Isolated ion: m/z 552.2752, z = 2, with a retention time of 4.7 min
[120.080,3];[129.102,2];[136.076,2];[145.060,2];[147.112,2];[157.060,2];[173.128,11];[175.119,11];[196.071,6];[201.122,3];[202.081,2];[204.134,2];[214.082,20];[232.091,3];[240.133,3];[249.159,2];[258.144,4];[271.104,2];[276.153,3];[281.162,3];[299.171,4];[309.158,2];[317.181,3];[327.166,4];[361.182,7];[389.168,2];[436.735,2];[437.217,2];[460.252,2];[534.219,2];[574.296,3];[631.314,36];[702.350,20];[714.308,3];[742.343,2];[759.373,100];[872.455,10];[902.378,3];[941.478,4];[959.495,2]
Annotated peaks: b2 145.060, int(SL-28) 173.128, y1 175.119, int(SL) 201.122, b3-18 214.082, b3 232.091, int(SLG-18) 240.133, int(SLG) 258.144, int(LGAG) 299.171, b4-18 327.166, y3 361.182, y9^2+ 436.735, y4 460.252, y5 574.296, y6 631.314, y7 702.350, y8-17 742.343, y8 759.373, y9 872.455, y10-18 941.478, y10 959.495
Putative peptide: GSSLGAGNVADR [99%]
Modified residues: none
Elemental formula: C43H74N16O18
Precursor error: -0.8 ppm
Explained intensity: 84%
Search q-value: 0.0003

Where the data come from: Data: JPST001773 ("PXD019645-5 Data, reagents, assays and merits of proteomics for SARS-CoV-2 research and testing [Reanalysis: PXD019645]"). Proteolytic enzyme: trypsin. What were the spectra measured on? Orbitrap Fusion Lumos.